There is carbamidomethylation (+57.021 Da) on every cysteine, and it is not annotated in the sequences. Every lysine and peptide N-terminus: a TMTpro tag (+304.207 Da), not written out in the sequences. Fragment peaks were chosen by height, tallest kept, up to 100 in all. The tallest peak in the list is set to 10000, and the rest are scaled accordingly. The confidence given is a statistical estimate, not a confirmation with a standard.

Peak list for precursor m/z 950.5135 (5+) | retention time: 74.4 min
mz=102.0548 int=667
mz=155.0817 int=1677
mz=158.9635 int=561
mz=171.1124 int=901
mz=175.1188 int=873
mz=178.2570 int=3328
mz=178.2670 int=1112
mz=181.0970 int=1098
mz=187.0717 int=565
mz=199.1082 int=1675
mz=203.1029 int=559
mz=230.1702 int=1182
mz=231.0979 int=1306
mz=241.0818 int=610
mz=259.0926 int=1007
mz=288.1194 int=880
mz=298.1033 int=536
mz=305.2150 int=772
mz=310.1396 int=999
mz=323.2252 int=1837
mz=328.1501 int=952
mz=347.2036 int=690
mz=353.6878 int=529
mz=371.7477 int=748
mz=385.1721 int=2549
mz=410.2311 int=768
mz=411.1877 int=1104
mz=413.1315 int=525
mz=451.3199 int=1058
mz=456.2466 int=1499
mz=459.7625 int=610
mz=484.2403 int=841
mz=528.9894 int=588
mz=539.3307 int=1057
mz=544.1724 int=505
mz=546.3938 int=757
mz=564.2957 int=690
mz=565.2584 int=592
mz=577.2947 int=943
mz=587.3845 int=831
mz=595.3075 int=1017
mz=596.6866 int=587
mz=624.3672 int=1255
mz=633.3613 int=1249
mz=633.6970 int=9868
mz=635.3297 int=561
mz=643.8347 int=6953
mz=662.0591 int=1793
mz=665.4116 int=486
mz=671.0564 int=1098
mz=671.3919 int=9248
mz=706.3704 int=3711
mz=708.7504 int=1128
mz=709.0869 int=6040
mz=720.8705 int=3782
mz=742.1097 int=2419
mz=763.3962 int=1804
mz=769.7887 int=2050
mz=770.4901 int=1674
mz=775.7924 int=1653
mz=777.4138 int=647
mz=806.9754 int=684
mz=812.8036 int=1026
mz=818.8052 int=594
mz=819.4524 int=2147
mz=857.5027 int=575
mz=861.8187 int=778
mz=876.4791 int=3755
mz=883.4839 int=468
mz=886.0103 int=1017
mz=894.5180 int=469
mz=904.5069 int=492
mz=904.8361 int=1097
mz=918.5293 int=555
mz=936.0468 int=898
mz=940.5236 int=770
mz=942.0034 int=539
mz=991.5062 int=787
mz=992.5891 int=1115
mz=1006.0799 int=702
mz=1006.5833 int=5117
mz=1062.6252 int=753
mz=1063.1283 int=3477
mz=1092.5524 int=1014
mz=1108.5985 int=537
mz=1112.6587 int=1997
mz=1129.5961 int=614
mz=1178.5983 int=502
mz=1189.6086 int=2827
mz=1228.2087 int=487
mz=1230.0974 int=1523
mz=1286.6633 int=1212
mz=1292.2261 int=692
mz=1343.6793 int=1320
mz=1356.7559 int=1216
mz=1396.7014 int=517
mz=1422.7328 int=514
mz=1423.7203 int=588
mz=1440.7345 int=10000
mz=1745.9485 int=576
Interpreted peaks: 175.12 = y1, 347.20 = y3, 577.29 = y5, 763.40 = y7, 876.48 = y8, 991.51 = y9, 1092.55 = y10, 1189.61 = y11, 595.31 = y11++, 1286.66 = y12, 643.83 = y12++, 1343.68 = y13, 1440.73 = y14, 720.87 = y14++, 777.41 = y15++, 665.41 = b7++, 806.98 = b9++, 857.50 = b10++, 886.01 = b11++, 633.70 = b12+++, 1006.58 = b13++, 671.39 = b13+++, 1063.13 = b14++, 709.09 = b14+++, 1112.66 = b15++, 742.11 = b15+++, 775.79 = b16+++, 818.81 = b17+++, 1292.23 = b18++, 861.82 = b18+++, 1356.76 = b19++, 904.84 = b19+++, 1422.73 = y14-H2O, 1423.72 = y14-NH3, 155.08 = internal PG, 171.11 = internal PT-CO, 181.10 = internal PT-H2O, 187.07 = internal EG, 199.11 = internal PT, 203.10 = internal TE-CO, 231.10 = internal TE, 241.08 = internal EE-H2O, 259.09 = internal EE, 288.12 = internal TEG, 310.14 = internal EPT-H2O, 328.15 = internal EPT, 385.17 = internal PTEG, 411.19 = internal PPTD, 484.24 = internal PTEGV, 565.26 = internal PGPPTD, 102.05 = imm E, 305.22 = intact tag
Leading candidate: LKSHPSAPWTGQIIVTEEEPTEGVIPGPPTDLSVTEATR (confidence 99%)
Calculated mass: 4747.5206 Da
Error: +2.2 ppm
Backbone bonds with an ion: 24 of 38
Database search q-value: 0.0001
Protein match: Myomesin-1 (Myom1, Q62234)
Protein's organism: Mus musculus
Measured neutral mass: 4747.531 Da
Order taken from the database: L1-A7, P8-W9, P20-V24, S33-V34, T35-E36, A37-T38

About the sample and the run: The sample analysed here came from Mus musculus. Digestion enzyme: trypsin. For these measurements the instrument was Orbitrap Fusion Lumos and fragmentation was done by HCD.